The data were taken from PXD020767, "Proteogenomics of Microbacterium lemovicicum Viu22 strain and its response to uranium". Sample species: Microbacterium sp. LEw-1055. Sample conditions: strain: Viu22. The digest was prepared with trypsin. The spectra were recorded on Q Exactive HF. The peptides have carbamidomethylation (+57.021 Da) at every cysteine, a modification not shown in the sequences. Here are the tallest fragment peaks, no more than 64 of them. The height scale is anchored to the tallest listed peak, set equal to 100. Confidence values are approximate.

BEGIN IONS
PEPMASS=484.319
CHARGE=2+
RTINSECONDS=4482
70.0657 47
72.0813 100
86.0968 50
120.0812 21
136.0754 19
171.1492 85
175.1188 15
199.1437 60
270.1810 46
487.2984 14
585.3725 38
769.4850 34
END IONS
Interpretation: VVALPLVTR
Estimated confidence: very strong
Could also be: none in contention
Modified residues: none
Matched intensity: 90%
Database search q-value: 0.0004
Neutral mass: 966.623 Da
Residues the ladder does not order: P5-T8
Ion assignments: 70.0657 imm. P; 72.0813 imm. V; 86.0968 imm. L/I; 171.1492 a2; 175.1188 y1; 199.1437 b2; 270.1810 b3; 585.3725 y5; 769.4850 y7